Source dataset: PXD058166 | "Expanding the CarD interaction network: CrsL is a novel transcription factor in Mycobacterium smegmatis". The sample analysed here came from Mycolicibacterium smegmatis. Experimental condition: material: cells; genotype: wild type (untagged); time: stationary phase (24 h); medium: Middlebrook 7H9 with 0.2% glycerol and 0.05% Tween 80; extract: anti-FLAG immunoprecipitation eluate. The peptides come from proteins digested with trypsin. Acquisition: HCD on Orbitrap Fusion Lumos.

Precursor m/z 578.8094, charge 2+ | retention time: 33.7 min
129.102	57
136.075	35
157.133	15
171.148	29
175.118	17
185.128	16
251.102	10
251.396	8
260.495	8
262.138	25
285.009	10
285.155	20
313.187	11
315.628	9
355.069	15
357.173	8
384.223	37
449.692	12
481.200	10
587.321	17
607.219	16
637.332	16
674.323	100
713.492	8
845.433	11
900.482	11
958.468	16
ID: VVNAVPWTDR (prob. 98%)
Formula: C52H81N15O15; Monoisotopic mass: 1155.6037 Da; Mass error: +0.5 ppm; Bonds covered: 5 of 9; From protein: Monooxygenase (MSMEG_1980, A0QTV6); Organism: Mycolicibacterium smegmatis; Order not fixed by the main ion series: P6-D9
Peak labels:
  674.323 y5+
  384.223 b4+
  171.148 a2+
  285.155 int(VNA)
  175.118 y1+
  958.468 y8+
  313.187 b3+